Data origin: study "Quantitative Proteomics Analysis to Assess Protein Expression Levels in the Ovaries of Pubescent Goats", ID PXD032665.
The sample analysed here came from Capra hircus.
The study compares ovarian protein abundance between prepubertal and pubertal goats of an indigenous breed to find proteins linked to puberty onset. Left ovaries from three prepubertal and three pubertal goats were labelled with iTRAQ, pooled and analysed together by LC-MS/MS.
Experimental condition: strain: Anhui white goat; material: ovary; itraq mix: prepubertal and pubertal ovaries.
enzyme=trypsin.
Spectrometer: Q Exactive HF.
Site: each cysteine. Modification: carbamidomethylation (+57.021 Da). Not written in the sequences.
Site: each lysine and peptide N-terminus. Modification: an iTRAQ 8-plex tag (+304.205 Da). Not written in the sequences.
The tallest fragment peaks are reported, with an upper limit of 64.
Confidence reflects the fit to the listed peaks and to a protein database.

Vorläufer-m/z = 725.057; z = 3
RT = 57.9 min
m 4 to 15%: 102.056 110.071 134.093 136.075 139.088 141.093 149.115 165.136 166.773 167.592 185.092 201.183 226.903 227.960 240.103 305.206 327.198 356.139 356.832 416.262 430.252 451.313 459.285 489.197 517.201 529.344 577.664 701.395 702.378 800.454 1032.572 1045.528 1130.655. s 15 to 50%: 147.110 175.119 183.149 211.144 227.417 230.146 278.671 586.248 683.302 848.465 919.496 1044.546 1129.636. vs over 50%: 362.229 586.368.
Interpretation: GPPPFEDPLAFDGLGLAR (0.99)
Bonds covered: 12 of 17 | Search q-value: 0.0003 | Observed mass: 2172.149 Da | Residues the ladder does not order: P3-F5, E6-D7, G15-A17
Fragment annotation: y1 (175.119); y4 (416.262); y5 (529.344); y6 (586.368); y7 (701.395); y8 (848.465); y9 (919.496); y10 (1032.572); y11 (1129.636); b1 (362.229); b2 (459.285); b5 (800.454); b7 (1044.546); int. PL-CO (183.149); int. PL (211.144); int. PFED (489.197); int. PPFED (586.248); int. PPPFED (683.302); imm(E) (102.056)